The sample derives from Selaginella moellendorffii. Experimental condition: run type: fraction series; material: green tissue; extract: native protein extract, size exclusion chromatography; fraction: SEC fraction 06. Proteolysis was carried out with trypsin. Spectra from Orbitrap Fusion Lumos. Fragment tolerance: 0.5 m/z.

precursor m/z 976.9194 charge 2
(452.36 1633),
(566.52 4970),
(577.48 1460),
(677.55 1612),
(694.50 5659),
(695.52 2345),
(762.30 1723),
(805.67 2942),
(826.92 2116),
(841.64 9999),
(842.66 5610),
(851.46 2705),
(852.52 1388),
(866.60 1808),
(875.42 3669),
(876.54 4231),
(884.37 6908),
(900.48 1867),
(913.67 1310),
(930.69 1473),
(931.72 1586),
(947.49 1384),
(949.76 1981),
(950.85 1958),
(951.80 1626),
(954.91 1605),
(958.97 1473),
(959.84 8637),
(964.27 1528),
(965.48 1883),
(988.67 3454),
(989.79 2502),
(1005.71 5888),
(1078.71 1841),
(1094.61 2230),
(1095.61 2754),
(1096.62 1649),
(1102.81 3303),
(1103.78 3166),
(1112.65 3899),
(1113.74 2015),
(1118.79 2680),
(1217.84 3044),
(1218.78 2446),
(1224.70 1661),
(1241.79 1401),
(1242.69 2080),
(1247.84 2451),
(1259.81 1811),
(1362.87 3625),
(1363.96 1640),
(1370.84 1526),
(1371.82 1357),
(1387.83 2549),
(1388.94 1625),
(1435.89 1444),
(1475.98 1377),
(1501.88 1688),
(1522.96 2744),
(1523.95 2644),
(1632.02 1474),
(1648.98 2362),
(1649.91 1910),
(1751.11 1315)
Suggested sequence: SVDESW[Dioxidation]DNFFQNFTGK (90%)
PTMs: dioxidation on W6 | Elemental formula: C87H117N21O31 | Monoisotopic mass: 1951.8224 Da | Mass error: +0.9 ppm | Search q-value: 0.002
Peak identities:
452.36	y4
566.52	y5
694.50	y6
841.64	y7
988.67	y8
1102.81	y9
1217.84	y10
1435.89	y11
1522.96	y12
762.30	y12++
851.46	b7
965.48	b8
1112.65	b9
1259.81	b10
1387.83	b11
1501.88	b12
1648.98	b13
677.55	y6-NH3
947.49	b8-H2O
1094.61	b9-H2O
1095.61	b9-NH3
1241.79	b10-H2O
1242.69	b10-NH3
1370.84	b11-NH3
695.52	y6 M+1
842.66	y7 M+1
852.52	b7 M+1
989.79	y8 M+1
1096.62	b9-NH3 M+1
1113.74	b9 M+1
1218.78	y10 M+1
1371.82	b11-NH3 M+1
1388.94	b11 M+1
1523.95	y12 M+1
1649.91	b13 M+1